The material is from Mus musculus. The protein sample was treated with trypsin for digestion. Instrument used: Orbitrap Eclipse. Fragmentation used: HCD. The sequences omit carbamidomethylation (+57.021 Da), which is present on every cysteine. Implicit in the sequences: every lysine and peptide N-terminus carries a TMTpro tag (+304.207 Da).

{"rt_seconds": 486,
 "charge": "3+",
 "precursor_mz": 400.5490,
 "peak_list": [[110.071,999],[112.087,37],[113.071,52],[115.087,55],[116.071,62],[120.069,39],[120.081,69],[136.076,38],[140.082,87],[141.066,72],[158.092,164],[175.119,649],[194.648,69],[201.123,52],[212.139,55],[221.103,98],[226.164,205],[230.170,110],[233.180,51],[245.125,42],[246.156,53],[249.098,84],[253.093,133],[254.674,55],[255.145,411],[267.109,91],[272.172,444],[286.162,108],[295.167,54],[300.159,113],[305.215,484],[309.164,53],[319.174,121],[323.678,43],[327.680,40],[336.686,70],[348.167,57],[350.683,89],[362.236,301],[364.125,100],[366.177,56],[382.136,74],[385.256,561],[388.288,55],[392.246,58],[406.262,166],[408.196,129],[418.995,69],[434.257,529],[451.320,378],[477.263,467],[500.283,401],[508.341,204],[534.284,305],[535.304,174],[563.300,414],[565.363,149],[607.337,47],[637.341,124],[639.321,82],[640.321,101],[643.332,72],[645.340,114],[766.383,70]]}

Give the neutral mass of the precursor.
In daltons, 1198.625, from (m/z − 1.00728) × 3.

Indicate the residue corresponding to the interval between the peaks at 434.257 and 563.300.
The interval measures 129.043 and matches glutamate (E), residue mass 129.043.

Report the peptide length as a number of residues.
The peptide has 7 residues.

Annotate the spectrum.
175.119 → y1
272.172 → y2
385.256 → y3
500.283 → y4
637.341 → y5
319.174 → y5^2
766.383 → y6
434.257 → b1
563.300 → b2
350.683 → b3^2
408.196 → b4^2
158.092 → y1-NH3
255.145 → y2-NH3
406.262 → a1
535.304 → a2
249.098 → int EH-H2O
253.093 → int HD
267.109 → int EH
364.125 → int EHD-H2O
366.177 → int HDI
382.136 → int EHD
110.071 → H immonium
112.087 → R-NH3 immonium
305.215 → whole tag

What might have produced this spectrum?
EEHDIPR
Chance of being right: 99%

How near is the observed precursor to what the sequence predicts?
The theoretical m/z is 400.5495, which gives an error of -1.3 ppm.

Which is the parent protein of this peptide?
Inorganic pyrophosphatase 2, mitochondrial (Ppa2, Q91VM9), residues 69 to 75.

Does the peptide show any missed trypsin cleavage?
None.

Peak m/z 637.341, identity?
m/z 637.341 corresponds to y5, i.e. the last 5 residues (HDIPR), charge 1+.